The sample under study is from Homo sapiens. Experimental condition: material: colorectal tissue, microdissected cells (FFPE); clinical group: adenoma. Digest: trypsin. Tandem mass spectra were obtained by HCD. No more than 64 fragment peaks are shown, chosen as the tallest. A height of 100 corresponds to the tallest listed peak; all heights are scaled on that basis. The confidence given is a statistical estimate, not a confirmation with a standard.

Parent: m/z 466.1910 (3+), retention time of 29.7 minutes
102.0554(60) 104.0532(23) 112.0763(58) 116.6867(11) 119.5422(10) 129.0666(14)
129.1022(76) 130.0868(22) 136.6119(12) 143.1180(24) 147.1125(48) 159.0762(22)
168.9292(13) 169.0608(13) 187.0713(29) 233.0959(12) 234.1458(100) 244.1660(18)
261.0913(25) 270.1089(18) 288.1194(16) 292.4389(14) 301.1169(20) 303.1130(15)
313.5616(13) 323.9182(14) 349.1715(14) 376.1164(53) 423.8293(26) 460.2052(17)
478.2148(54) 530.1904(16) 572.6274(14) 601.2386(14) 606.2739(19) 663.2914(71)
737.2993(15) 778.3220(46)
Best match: MEDATAN(deam)GQEDSK (secure)
Calculated monoisotopic mass: 1395.5460 Da; Precursor mass error: +3.7 ppm; Bonds covered: 9 of 12; Protein match: Solute carrier family 26 member 6 (SLC26A6, Q9BXS9); Protein positions: 639-651; Protein's organism: Homo sapiens; Precursor neutral mass: 1395.551 Da
Assigned peaks: 102.0554 [imm E], 104.0532 [imm M], 129.1022 [y1-H2O], 130.0868 [y1-NH3], 147.1125 [y1], 159.0762 [internal DA-CO], 187.0713 [internal DA], 233.0959 [a2], 234.1458 [y2], 261.0913 [b2], 270.1089 [internal DAT-H2O], 288.1194 [internal DAT], 301.1169 [internal N(deam)GQ], 349.1715 [y3], 376.1164 [b3], 460.2052 [y4-H2O], 478.2148 [y4], 530.1904 [b5-H2O], 601.2386 [b6-H2O], 606.2739 [y5], 663.2914 [y6], 778.3220 [y7]